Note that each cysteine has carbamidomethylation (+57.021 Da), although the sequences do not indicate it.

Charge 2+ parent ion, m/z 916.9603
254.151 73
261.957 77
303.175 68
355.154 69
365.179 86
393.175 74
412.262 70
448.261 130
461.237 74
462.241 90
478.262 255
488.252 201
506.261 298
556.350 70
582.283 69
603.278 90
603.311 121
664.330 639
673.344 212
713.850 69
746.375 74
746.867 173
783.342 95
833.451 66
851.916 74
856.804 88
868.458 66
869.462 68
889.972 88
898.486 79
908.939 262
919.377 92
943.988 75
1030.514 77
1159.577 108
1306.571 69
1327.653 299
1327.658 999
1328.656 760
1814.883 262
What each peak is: [(254.151, "b3-H2O"), (303.175, "y2"), (393.175, "int. GTAY"), (478.262, "a5"), (488.252, "b5-H2O"), (506.261, "b5"), (603.311, "b6"), (664.330, "y11++"), (673.344, "y5"), (1159.577, "y9"), (1327.658, "y11"), (1328.656, "y11 isotope")]
Candidate: IGTAYPAPFNQPCLQR
Match confidence: fairly high
Calculated mass: 1831.9039 Da; Matched intensity: 57%; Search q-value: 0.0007; Organism: Caulobacter vibrioides; Measured neutral mass: 1831.906 Da; Residues whose order the peaks leave open: I1-Y5, P8-Q11, P12-L14, Q15-R16

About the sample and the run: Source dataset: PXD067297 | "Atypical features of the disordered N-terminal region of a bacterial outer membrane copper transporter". Species sampled: Caulobacter vibrioides NA1000. The sample: strain: NA1000; medium: PYE. For digestion, trypsin was used. Mass spectrometer: timsTOF Pro.